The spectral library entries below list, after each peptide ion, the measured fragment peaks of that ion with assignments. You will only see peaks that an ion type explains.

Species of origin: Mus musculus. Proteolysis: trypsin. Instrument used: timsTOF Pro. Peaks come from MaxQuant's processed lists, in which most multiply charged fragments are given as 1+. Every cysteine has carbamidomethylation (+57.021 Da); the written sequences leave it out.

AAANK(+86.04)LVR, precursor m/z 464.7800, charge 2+
274.186 2 y2
300.164 3 a4
328.165 3 b4
358.224 3 y5(2+)
387.268 24 y3
420.751 4 y7-NH3(2+)
429.269 4 y7(2+)
541.334 2 int(NK(+86.04)LV)
542.294 16 b5
601.403 19 y4
638.351 5 b6-NH3
655.370 5 b6
715.445 43 y5
754.443 6 b7
769.461 4 y6-NH3
786.480 100 y6
840.489 4 y7-NH3
857.530 3 y7
Assignment confidence: 0.90

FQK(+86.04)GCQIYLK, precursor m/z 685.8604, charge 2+
276.134 3 b2
490.265 6 b3
664.402 1 y5
677.346 3 prec-NH3(2+)
818.347 2 b6-NH3
835.368 2 b6
881.454 12 y7
1095.586 13 y8
1111.523 1 b8
1223.635 4 y9
1370.710 100 prec
Assignment confidence: 0.90

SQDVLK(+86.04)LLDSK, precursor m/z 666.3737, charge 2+
328.223 1 int(LK(+86.04))
331.128 3 b3
349.171 12 y3
402.195 1 a4
427.288 2 int(VLK(+86.04))
430.195 4 b4
462.254 4 y4
515.281 1 a5
525.270 2 b5-H2O
542.317 4 int(DVLK(+86.04))
543.277 6 b5
575.339 19 y5
757.414 4 b6
771.457 3 y6-H2O
789.469 45 y6
870.490 7 b7
902.551 37 y7
983.575 6 b8
1001.618 9 y8
1116.655 24 y9
1331.744 100 prec
Assignment confidence: 0.90